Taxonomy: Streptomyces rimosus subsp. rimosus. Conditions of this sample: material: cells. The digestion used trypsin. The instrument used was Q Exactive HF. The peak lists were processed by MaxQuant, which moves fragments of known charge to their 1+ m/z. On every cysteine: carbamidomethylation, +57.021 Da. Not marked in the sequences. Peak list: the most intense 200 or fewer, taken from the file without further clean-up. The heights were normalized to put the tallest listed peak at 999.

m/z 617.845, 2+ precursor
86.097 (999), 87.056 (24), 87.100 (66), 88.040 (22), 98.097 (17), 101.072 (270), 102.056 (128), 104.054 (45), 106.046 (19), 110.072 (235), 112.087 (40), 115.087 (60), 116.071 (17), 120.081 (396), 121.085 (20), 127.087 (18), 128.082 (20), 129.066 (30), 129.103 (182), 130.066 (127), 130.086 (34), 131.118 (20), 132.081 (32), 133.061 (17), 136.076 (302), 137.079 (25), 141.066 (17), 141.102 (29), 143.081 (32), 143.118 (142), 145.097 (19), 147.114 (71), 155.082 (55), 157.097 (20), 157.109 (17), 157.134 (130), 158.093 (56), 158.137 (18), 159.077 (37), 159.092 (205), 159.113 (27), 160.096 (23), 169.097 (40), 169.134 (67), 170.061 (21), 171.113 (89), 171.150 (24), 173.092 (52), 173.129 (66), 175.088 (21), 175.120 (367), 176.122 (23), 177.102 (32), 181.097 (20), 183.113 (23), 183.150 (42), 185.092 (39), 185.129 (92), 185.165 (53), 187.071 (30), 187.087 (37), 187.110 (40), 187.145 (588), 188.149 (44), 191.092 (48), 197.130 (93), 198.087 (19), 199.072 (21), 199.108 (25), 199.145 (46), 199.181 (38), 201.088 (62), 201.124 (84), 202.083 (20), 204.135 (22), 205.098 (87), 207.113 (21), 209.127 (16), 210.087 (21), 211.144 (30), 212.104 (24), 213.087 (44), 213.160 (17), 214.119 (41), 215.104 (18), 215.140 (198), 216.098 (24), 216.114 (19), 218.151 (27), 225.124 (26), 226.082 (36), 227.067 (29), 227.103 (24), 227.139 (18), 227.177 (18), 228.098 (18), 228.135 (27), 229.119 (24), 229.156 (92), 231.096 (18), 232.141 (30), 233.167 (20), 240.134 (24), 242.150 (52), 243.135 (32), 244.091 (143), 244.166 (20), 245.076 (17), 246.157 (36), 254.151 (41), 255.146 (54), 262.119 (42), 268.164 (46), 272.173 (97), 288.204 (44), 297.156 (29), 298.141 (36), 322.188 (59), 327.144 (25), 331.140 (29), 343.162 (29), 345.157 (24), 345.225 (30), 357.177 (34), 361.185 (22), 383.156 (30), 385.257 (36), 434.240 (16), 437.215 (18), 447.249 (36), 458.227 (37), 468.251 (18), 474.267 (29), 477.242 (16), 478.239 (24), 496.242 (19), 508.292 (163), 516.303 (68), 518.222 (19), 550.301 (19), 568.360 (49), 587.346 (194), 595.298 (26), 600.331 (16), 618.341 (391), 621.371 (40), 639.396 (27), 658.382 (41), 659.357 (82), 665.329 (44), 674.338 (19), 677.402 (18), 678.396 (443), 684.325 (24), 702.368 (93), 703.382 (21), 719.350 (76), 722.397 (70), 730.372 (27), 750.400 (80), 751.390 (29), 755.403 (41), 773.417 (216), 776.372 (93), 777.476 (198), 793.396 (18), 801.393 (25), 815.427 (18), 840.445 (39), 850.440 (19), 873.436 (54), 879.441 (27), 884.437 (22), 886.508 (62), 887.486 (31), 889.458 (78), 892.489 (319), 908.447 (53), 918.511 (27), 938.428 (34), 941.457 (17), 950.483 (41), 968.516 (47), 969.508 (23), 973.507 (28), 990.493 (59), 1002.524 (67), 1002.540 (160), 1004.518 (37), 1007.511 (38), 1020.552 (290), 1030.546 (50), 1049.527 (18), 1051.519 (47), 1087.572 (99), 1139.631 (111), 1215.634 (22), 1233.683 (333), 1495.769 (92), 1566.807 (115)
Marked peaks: 86.097 (immonium L/I), 87.100 (immonium L/I 13C), 88.040 (immonium D), 101.072 (immonium Q), 112.087 (immonium R-NH3), 136.076 (immonium Y), 137.079 (immonium Y 13C), 157.109 (y1-H2O), 158.093 (y1-NH3), 175.120 (y1), 176.122 (y1 13C), 187.145 (a2), 188.149 (a2 13C), 197.130 (b2-H2O), 215.140 (b2), 228.135 (internal GLG), 288.204 (y2), 343.162 (internal QDV), 357.177 (internal LQD), 434.240 (y3-NH3), 458.227 (b4), 508.292 (y4), 621.371 (y5), 678.396 (y6), 892.489 (y8), 1002.540 (y9-H2O), 1020.552 (y9)
What it could be: {"TLQDVGLGYLR": "almost certain"}
Mods: none; Chemical formula: C55H91N15O17; Cleavages seen: 8 of 10; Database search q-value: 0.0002; Protein: UvrABC system protein A (uvrA1, A0ABY3YVK4); Taxon: Streptomyces rimosus; Observed mass: 1233.675 Da; Order not fixed by the main ion series: T1-L2, G8-Y9